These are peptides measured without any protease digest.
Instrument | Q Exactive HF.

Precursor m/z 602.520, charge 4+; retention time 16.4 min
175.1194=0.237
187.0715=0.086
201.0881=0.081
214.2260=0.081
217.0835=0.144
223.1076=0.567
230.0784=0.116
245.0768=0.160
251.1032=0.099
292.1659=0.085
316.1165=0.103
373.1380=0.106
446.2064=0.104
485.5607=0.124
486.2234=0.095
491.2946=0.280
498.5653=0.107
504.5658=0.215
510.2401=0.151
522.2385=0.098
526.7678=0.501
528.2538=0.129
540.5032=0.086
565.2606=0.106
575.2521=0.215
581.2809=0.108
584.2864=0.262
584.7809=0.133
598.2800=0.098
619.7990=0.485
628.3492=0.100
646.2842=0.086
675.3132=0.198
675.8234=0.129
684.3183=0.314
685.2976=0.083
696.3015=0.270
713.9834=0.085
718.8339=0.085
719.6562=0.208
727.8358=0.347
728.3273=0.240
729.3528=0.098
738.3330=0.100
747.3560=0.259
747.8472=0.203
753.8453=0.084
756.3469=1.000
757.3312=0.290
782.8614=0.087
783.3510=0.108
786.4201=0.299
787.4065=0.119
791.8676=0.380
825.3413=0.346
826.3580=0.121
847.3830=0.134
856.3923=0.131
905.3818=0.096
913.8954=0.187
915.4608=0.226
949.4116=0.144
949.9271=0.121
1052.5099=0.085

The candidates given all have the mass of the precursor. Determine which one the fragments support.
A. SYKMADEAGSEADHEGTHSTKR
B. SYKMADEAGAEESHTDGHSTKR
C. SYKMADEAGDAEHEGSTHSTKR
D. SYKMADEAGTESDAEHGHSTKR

SYKMADEAGSEADHEGTHSTKR, option A.

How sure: almost certain
Peaks accounted for: y1+ = 175.1194, y4+ = 491.2946, y5+ = 628.3492, y7+ = 786.4201, y8+ = 915.4608, y9+ = 1052.5099, y9++ = 526.7678, y10++ = 584.2864, y11++ = 619.7990, y12++ = 684.3183, y13++ = 727.8358, y13+++ = 485.5607, y14++ = 756.3469, y14+++ = 504.5658, y15++ = 791.8676, y15+++ = 528.2538, y16++ = 856.3923, y17++ = 913.8954, y18++ = 949.4116, y20+++ = 719.6562, b2+ = 251.1032, b4+ = 510.2401, b5+ = 581.2809, b6+ = 696.3015, b7+ = 825.3413, y12-H2O++ = 675.3132, y13-H2O++ = 718.8339, y14-NH3++ = 747.8472, y15-H2O++ = 782.8614, y15-NH3++ = 783.3510, y16-H2O++ = 847.3830, y17-NH3++ = 905.3818, a2+ = 223.1076, int AD = 187.0715, int EA = 201.0881, int SE = 217.0835, int DE = 245.0768, int YK = 292.1659, int ADE = 316.1165, int DEAG = 373.1380, int KMAD = 446.2064, y10++ M+1 = 584.7809, y12-H2O++ M+1 = 675.8234, y13++ M+1 = 728.3273, b7+ M+1 = 826.3580, y18++ M+1 = 949.9271